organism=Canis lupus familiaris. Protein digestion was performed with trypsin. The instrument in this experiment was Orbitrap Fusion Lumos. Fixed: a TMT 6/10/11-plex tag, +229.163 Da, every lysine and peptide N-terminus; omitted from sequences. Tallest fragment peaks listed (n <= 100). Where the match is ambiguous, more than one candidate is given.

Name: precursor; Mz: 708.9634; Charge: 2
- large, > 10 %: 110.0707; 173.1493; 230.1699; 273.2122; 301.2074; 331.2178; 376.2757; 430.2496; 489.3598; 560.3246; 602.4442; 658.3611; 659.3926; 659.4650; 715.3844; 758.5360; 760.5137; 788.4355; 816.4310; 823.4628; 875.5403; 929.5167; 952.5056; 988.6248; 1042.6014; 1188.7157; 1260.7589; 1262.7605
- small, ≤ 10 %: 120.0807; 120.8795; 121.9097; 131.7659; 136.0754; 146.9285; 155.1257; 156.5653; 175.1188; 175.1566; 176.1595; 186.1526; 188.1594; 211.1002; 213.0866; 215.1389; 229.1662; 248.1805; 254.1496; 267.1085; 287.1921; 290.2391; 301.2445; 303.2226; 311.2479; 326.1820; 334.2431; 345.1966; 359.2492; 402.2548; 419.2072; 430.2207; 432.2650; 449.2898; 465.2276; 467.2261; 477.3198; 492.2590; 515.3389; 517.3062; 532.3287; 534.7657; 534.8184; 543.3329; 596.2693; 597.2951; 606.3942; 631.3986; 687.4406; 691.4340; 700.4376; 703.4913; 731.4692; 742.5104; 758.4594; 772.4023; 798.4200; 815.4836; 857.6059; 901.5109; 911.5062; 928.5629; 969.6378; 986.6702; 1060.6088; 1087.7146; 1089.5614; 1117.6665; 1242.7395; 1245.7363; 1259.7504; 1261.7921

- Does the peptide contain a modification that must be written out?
  The answer is no.

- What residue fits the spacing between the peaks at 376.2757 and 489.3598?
  Gap 113.0841: leucine or isoleucine (L/I), residue mass 113.0841.

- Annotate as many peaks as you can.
  y1 +K 376.28 | y2 +L 489.36 | y3 +I 602.44 | y4 +G 659.47 | y5 +V 758.54 | y6 +V 857.61 | b1 +T 331.22 | b2 +T 432.27 | b3 +Q 560.32 | b4 +V 659.39 | b5 +V 758.46 | b6 +G 815.48 | b7 +I 928.56 | y1-17 359.25 | a1 303.22 | a3 532.33 | a4 631.40 | cleaved tag 230.17

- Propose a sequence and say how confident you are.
  1. TTQVVGILK - confident